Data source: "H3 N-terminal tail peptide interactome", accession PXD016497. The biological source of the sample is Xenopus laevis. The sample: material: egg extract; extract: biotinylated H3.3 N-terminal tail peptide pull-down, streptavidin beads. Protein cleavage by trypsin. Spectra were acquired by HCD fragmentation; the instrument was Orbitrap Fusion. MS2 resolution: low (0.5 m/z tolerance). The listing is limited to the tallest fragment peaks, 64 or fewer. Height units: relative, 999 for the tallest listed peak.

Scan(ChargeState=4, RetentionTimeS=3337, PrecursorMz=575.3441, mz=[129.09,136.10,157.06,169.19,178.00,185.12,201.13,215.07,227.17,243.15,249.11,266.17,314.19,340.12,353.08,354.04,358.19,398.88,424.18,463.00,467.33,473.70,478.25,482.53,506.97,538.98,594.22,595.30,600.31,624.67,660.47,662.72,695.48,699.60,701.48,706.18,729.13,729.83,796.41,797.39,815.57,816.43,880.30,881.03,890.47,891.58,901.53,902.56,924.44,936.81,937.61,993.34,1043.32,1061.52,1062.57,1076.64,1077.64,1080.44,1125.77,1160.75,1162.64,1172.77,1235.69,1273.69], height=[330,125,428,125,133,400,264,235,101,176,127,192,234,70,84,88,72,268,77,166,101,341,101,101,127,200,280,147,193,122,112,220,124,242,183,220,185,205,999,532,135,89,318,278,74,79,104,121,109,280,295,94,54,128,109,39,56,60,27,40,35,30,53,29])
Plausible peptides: {"IAELLEEVKLVHKPVSLQPR": "99%"}
Modified residues: none; Molecular formula: C105H180N28O29; Calculated monoisotopic mass: 2297.3471 Da; Precursor mass error: +0.1 ppm; Bond coverage: 13 of 19; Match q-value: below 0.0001; Precursor neutral mass: 2297.347 Da; Residues whose order the peaks leave open: E7-V8, P14-V15, S16-R20
Fragment assignments: 796.41 y(7), 797.39 y(7) isotope, 157.06 y(1)-H2O or a(2), 185.12 b(2), 880.30 y(15)++, 936.81 y(16)++, 398.88 y(7)++, 314.19 b(3), 662.72 y(17)+++, 600.31 y(5), 729.13 y(19)+++, 701.48 y(12)++, 463.00 y(8)++, 815.57 y(14)++, 1061.52 y(9), 924.44 y(8), 993.34 y(17)++, 1160.75 y(10), 1273.69 y(11)